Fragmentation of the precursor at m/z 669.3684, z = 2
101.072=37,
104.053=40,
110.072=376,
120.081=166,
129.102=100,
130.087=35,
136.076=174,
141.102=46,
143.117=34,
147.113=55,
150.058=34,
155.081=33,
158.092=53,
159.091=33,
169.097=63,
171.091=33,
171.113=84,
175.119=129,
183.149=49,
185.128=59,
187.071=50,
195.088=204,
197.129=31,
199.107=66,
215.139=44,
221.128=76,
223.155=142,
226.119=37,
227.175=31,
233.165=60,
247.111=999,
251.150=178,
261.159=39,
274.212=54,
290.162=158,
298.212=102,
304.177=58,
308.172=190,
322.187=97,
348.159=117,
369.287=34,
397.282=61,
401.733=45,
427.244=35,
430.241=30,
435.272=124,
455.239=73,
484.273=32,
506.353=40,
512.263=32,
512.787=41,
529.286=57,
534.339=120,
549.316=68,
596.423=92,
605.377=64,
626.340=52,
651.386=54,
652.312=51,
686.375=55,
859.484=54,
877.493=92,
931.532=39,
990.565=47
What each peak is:
| m/z | ion |
|---|---|
| 150.058 | y1 +M |
| 247.111 | y2 +P |
| 348.159 | y3 +T |
| 251.150 | b2 +HI |
| 322.187 | b3 +A |
| 435.272 | b4 +L |
| 534.339 | b5 +V |
| 605.377 | b6 +A |
| 877.493 | b10 |
| 990.565 | b11 +I |
| 304.177 | b3-18 |
| 401.733 | b9-18^2+ |
| 859.484 | b10-18 |
| 430.241 | b10-18^2+ |
| 223.155 | a2 |
| 143.117 | int. VA-28 |
| 171.113 | int. VA |
| 185.128 | int. IA |
| 197.129 | int. IT-18 |
| 199.107 | int. TP |
| 215.139 | int. IT |
| 298.212 | int. IAL |
| 397.282 | int. IALV |
| 104.053 | imm. M |
| 110.072 | imm. H |
Match: HIALVAGGTGITPM - 0.99
Chemical formula: C59H100N16O17S | Calculated mass: 1336.7173 Da | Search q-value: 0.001 | From protein: NADH-cytochrome b5 reductase 2 (mcr-1, Q7SFY2)

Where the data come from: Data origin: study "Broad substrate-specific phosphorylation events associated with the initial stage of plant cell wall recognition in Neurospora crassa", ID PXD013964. The material is from Neurospora crassa. Experimental condition: strain: FGSC 2489; genotype: wild type; medium: Vogel's salts, pre-grown on 2% sucrose; treatment: glucomannodextrins; dose: 2 mM; time: 2 minute. Proteolytic enzyme: trypsin. Acquisition instrument: Q Exactive.